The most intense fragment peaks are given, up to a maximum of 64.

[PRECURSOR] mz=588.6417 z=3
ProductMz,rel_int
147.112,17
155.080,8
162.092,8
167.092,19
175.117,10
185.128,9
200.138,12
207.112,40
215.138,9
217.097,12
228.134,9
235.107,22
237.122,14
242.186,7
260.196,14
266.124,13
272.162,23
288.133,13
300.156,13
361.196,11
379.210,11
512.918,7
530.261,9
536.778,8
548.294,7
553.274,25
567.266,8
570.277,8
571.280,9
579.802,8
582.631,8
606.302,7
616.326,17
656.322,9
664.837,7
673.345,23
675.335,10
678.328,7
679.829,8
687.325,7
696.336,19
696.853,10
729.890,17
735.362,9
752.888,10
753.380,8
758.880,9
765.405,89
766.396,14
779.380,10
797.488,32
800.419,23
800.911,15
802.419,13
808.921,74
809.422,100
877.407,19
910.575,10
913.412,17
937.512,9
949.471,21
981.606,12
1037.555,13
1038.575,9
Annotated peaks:
y(1): 147.112
y(2): 260.196
y(9): 1037.555
y(10)^2: 616.326
y(11)^2: 673.345
y(12)^2: 729.890
y(13)^2: 765.405
y(14)^2: 808.921
b(2): 235.107
y(2)-18: 242.186
y(11)-17^2: 664.837
b(2)-18: 217.097
b(3)-18: 288.133
a(2): 207.112
prec-18^3: 582.631
internal-SAL: 272.162
y(14)^2 isotope: 809.422
Likeliest peptide: FSALNH[Carbamidomethyl]TNYSQLALK [strong, 90%]
Monoisotopic mass: 1762.9002 Da; Error: +1.7 ppm; Cleavages seen: 8 of 14; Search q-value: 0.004

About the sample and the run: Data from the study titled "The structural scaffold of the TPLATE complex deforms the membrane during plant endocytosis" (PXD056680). The sample is from Arabidopsis thaliana. Protease: trypsin.